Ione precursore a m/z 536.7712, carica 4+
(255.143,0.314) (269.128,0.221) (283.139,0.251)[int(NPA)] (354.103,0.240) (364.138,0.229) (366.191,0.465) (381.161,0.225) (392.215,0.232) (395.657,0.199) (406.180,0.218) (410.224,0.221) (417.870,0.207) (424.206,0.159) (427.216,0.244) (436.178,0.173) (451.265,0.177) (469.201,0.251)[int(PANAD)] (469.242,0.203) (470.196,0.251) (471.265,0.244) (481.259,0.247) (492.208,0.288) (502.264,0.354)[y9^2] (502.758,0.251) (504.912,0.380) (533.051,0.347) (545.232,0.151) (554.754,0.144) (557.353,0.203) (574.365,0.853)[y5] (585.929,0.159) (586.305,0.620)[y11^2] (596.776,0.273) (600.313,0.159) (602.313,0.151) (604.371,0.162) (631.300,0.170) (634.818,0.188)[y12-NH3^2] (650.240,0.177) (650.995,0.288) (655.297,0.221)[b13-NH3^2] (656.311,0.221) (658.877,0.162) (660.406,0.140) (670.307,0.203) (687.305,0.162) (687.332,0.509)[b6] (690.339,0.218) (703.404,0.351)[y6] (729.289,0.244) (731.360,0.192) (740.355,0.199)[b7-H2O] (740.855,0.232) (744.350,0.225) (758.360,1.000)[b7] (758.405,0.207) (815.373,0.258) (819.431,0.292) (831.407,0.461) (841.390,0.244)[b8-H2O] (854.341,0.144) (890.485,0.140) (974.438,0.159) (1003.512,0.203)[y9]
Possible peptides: {"NREVMGATNPANADEGTIRK": 0.90}
Chemical formula: C86H146N30O32S
Explained intensity: 31%
Species: Brucella abortus
Precursor neutral mass: 2143.056 Da
Order not shown by the fragments: N1-G6, T8-N9, P10-A11, N12-D14, G16-K20

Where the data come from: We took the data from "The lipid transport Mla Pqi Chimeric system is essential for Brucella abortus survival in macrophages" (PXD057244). Taxon: Brucella abortus. Recorded for this sample: material: cell lysate; extract: Strep-tag affinity pull-down of MpcA (MagStrep XT beads). Cleavage enzyme: trypsin. Instrument for these spectra: timsTOF Pro.